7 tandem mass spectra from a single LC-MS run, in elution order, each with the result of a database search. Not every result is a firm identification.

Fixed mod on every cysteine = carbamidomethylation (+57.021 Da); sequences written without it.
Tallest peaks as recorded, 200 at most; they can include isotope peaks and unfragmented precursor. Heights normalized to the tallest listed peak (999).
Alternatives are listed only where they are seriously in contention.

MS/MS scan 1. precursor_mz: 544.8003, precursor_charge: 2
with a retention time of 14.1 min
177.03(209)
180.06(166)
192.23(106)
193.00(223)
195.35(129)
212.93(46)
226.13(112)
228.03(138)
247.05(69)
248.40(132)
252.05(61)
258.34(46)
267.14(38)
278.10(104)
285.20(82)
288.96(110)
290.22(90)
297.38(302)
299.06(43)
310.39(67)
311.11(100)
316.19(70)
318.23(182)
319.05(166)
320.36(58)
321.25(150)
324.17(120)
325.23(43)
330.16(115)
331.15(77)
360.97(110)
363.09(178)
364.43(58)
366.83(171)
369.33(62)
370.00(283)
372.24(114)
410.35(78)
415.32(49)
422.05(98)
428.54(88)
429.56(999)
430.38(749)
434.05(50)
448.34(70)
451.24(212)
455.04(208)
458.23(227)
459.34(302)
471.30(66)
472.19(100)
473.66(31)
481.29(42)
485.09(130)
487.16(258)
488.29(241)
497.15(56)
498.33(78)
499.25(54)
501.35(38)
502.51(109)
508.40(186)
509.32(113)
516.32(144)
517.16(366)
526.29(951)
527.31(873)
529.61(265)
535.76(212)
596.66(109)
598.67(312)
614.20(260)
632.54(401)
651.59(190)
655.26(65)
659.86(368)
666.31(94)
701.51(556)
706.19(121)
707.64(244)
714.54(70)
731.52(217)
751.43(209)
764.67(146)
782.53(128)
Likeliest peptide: no confident match

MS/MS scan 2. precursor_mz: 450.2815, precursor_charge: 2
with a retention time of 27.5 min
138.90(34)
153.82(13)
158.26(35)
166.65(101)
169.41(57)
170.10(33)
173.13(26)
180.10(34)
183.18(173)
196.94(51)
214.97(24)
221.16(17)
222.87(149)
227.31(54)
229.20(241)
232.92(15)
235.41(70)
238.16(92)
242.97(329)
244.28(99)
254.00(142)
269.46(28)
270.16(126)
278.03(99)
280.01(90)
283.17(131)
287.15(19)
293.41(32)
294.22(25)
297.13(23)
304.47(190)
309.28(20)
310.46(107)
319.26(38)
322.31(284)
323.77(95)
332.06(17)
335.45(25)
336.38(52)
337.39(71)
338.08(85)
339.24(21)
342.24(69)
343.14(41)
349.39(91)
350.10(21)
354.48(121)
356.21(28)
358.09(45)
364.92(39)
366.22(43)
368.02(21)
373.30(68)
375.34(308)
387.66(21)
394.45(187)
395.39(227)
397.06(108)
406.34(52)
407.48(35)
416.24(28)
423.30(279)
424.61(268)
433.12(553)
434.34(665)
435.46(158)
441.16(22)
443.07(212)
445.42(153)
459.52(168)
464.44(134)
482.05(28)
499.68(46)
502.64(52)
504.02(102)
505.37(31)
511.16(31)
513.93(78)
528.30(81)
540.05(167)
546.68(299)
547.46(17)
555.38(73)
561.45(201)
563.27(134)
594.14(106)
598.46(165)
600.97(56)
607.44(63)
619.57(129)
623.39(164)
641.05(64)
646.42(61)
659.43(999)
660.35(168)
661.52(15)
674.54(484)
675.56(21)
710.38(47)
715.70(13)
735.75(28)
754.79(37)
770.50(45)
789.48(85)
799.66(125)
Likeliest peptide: no peptide assigned

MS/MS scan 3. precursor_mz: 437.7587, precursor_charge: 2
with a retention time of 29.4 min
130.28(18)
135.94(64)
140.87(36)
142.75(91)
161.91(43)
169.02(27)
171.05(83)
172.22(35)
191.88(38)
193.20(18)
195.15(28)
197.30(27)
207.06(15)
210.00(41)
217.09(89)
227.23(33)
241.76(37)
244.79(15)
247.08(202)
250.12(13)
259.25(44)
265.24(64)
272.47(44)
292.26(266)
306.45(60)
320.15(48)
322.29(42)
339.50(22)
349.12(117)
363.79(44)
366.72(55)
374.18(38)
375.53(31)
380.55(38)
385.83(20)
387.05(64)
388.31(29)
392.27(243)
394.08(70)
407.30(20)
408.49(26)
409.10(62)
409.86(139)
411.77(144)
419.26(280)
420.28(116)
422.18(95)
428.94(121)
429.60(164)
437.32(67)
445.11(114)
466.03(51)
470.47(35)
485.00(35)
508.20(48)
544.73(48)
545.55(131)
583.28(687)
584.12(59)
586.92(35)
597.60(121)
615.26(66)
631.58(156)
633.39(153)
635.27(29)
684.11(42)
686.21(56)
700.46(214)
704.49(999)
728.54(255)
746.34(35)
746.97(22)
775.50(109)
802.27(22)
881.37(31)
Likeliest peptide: VAALELMK, 0.50
Explained peaks: 633.39 (y5), 704.49 (y6), 775.50 (y7), 171.05 (b2), 597.60 (b6), 728.54 (b7), 700.46 (a7), 428.94 (prec-H2O++)

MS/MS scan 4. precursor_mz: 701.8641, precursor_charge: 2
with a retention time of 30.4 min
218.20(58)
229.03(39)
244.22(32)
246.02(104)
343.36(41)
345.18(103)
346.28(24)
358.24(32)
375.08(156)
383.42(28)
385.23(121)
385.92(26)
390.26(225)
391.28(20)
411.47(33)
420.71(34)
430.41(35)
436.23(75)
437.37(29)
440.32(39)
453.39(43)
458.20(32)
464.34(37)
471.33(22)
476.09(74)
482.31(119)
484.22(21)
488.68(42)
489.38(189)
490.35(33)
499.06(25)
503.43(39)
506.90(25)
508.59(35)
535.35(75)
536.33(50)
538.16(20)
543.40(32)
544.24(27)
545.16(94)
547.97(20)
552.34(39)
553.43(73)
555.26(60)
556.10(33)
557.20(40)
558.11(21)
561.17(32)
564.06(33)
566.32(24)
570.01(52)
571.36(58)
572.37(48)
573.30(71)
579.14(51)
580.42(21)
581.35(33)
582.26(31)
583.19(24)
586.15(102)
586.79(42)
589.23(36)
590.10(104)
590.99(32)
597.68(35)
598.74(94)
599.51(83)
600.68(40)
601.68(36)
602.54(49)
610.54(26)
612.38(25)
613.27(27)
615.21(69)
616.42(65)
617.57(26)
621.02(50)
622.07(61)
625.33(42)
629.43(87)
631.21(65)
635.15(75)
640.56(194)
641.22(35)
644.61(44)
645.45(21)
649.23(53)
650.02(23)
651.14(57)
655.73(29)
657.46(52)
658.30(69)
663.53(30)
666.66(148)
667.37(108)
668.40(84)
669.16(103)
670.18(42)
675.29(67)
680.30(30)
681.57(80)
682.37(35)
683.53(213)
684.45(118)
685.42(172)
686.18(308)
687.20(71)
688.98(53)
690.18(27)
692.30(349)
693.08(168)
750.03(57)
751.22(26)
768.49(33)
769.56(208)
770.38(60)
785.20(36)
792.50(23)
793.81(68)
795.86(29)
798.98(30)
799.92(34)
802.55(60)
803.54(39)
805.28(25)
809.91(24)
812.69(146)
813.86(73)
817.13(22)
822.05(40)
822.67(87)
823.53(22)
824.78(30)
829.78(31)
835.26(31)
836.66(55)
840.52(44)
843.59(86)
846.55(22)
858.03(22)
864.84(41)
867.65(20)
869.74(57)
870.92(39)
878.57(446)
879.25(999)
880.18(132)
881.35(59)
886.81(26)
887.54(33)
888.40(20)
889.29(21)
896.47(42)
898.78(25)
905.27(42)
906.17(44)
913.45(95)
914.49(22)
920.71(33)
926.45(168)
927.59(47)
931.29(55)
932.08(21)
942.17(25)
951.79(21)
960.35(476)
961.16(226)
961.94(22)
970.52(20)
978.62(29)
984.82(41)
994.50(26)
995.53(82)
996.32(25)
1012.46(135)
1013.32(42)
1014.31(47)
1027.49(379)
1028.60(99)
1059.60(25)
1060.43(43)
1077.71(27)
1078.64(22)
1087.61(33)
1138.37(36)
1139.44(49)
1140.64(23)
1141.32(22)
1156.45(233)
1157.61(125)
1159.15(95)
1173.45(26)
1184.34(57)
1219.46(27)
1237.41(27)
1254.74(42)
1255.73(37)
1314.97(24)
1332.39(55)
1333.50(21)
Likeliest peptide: NMETNIPIVGDAK as its M+1 isotope, 0.90
Order not shown by the fragments: N1-M2, I6-I8, G10-K13
Explained peaks: 390.26 (y4), 489.38 (y5), 926.45 (y9), 1027.49 (y10), 1156.45 (y11), 246.02 (b2), 375.08 (b3), 476.09 (b4), 590.10 (b5), 913.45 (b8), 1012.46 (b9), 229.03 (b2-NH3), 458.20 (b4-H2O), 686.18 (b6-NH3), 994.50 (b9-H2O), 995.53 (b9-NH3), 692.30 (prec-H2O++), 391.28 (y4 iso1), 490.35 (y5 iso1), 590.99 (b5 iso1), 687.20 (b6-NH3 iso1), 914.49 (b8 iso1), 927.59 (y9 iso1), 1013.32 (b9 iso1), 1028.60 (y10 iso1), 1157.61 (y11 iso1)

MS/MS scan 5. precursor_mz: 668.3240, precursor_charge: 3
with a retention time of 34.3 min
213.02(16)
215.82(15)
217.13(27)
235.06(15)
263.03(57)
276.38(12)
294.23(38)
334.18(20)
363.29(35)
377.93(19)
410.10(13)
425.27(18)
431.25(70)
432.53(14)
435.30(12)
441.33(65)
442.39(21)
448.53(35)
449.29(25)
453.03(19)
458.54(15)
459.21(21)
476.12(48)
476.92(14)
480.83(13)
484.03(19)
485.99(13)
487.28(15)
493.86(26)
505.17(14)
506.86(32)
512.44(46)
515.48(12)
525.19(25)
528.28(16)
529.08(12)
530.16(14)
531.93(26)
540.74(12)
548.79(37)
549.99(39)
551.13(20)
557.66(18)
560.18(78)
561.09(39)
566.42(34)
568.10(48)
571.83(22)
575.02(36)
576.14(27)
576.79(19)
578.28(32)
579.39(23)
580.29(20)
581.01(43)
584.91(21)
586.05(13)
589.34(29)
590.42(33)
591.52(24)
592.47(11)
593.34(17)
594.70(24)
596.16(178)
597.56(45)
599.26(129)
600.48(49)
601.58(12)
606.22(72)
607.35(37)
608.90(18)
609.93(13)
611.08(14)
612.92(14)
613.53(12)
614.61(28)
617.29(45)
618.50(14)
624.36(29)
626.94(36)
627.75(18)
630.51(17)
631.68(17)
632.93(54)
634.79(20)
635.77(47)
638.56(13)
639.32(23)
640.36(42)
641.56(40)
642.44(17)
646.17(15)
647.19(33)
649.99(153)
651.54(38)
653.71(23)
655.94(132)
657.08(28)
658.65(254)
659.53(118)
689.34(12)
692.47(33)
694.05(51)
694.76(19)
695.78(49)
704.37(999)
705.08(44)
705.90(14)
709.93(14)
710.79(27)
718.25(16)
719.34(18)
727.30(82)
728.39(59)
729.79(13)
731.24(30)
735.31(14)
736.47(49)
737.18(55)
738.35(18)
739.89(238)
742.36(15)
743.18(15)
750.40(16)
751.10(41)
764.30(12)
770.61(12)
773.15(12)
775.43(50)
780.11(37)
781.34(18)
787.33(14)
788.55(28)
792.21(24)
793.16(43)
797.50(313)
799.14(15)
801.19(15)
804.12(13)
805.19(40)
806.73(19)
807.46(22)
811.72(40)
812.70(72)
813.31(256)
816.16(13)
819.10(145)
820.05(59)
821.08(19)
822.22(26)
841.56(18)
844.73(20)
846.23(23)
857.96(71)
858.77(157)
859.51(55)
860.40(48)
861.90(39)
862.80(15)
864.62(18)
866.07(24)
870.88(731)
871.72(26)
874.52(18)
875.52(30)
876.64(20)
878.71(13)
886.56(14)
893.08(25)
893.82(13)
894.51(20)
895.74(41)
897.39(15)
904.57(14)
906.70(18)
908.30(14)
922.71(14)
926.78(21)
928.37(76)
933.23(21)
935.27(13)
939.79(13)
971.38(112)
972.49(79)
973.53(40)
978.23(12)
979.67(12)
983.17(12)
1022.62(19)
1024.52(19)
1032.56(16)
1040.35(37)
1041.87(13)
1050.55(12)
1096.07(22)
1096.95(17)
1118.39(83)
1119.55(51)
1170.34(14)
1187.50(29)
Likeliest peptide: FDFDAPVDGNNTITLHAR, 0.99
Mass error: -2.1 ppm
Order not shown by the fragments: F1-D2, V7-R18
Explained peaks: 655.94 (y12++), 704.37 (y13++), 739.89 (y14++), 797.50 (y15++), 870.88 (y16++), 263.03 (b2), 525.19 (b4), 596.16 (b5)

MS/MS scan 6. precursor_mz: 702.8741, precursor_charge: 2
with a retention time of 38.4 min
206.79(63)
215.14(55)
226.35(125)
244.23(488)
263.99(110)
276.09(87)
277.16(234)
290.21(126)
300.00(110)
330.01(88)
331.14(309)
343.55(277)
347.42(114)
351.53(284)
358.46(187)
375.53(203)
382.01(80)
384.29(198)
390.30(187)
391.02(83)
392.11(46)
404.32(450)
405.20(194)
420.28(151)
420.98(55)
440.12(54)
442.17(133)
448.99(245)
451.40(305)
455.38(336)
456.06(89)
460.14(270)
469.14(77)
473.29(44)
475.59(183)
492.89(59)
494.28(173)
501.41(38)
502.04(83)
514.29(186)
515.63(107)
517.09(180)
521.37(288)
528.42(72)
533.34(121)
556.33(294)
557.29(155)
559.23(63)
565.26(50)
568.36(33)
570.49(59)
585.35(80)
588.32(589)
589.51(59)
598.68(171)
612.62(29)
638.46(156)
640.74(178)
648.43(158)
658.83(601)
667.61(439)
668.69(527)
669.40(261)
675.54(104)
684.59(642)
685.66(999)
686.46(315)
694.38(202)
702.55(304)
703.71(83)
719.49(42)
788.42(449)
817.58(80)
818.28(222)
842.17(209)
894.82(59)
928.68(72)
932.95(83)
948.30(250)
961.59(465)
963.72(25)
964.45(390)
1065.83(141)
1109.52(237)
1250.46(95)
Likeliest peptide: no reliable match

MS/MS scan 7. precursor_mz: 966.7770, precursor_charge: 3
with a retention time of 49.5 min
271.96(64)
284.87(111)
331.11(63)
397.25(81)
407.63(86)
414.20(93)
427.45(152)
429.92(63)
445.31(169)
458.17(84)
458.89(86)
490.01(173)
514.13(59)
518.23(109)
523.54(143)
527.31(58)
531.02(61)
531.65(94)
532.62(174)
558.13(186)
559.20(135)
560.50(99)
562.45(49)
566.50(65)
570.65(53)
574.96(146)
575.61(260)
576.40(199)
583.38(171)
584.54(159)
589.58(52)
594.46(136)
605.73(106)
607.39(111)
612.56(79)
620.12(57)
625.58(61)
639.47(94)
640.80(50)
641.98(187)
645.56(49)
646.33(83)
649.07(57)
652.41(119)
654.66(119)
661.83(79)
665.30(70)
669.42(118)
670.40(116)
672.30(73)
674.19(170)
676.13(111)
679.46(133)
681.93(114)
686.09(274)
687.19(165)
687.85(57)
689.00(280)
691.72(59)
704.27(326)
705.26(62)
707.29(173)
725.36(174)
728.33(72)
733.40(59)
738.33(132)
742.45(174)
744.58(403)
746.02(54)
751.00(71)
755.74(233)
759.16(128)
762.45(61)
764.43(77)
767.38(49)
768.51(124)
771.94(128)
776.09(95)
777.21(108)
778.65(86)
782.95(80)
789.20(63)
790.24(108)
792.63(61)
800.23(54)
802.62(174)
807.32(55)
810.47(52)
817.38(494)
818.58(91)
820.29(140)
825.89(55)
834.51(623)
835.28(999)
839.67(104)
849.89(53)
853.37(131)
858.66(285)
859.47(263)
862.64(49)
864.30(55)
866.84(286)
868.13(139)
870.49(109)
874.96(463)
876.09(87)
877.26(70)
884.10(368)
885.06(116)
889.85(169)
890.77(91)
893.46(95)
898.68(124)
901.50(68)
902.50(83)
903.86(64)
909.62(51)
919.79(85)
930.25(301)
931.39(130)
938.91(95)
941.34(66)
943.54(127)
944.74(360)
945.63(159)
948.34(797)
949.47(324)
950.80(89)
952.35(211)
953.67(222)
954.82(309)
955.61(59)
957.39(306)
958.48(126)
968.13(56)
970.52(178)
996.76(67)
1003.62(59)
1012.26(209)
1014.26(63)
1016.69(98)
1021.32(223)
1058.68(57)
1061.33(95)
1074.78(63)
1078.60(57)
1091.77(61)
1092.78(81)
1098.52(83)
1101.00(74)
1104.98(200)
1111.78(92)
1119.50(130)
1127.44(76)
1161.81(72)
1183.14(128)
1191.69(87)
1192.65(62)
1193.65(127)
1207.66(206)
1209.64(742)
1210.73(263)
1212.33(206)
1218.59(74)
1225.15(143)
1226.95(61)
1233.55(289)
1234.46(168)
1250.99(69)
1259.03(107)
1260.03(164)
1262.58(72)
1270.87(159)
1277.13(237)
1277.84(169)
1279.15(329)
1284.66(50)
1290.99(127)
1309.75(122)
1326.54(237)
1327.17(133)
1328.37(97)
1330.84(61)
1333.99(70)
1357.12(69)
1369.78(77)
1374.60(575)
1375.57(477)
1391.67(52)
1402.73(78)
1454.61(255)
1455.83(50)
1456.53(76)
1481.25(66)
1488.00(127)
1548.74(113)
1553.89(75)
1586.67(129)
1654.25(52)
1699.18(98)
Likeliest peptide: no reliable match

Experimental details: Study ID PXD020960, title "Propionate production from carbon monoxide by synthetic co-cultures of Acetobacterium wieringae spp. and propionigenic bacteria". The study covers Acetobacterium wieringae and Anaerotignum neopropionicum DSM 3847. Cell pellets lysed in SDS buffer with sonication; 60 µg protein run shortly on SDS-PAGE, lane cut into four slices, reduced, alkylated, in-gel trypsin digested, C18 cleanup; nanoLC C18 reversed phase, LTQ-Orbitrap XL positive mode, data-dependent CID MS/MS, label-free quantitation. Experimental condition: strain: Acetobacterium wieringae strain JM + Anaerotignum neopropionicum DSM 3847; material: cell pellet; treatment: carbon monoxide with 20 mM acetate; medium: basal medium with 1 mM formate, 0.1 g/L yeast extract, 20 mM acetate, CO/N2/CO2 (50:30:20) headspace; time: day 15; extract: SDS lysate, in-gel trypsin digest; fraction: gel slice 1. Digestion: trypsin. Precursor fragmentation: CID. Low-resolution MS/MS; allow 0.5 m/z on fragment masses.